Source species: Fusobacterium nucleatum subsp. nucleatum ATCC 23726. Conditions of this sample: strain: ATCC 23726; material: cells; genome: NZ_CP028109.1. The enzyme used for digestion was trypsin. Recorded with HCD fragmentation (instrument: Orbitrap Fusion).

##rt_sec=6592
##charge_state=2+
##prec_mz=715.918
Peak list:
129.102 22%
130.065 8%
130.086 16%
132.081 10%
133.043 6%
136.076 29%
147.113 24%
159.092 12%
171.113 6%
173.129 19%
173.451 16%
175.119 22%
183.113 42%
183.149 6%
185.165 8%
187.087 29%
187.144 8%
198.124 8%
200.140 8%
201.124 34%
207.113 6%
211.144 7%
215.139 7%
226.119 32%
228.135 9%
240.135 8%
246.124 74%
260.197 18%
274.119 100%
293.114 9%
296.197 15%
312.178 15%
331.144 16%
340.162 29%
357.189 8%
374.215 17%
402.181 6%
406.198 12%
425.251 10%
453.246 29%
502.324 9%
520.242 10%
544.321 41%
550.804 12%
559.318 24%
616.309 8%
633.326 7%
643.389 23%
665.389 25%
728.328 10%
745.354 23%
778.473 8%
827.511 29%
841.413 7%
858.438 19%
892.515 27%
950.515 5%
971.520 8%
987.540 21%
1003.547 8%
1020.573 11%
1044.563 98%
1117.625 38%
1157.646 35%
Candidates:
1. VTLPQNIYEIIK, 99%
Modifications: none
Molecular formula: C67H111N15O19
Theoretical neutral mass: 1429.8181 Da
Intensity explained: 39%
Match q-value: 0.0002
Measured neutral mass: 1429.821 Da
Fragment annotation:
y1	147.11
y2	260.20
y4	502.32
y5	665.39
y6	778.47
y7	892.52
y8	1020.57
y9	1117.63
y9^2+	559.32
b2	201.12
y1-H2O	129.10
y1-NH3	130.09
y8-NH3	1003.55
y9-NH3^2+	550.80
b2-H2O	183.11
b3-H2O	296.20
a2	173.13
int. PQN	340.16
int. IYE	406.20
int. LPQN	453.25
int. NIYE	520.24
int. PQNIY	616.31
int. PQNIYE	745.35
immonium Y	136.08
Probable co-eluting peptide: SWIGC[+57.0215]IAVGIAQR/2 at m/z 715.88, with y1 175.12, b2 274.12, y3 374.22, y5 544.32, y6 643.39, y8 827.51, y9 987.54, y10 1044.56, y11 1157.65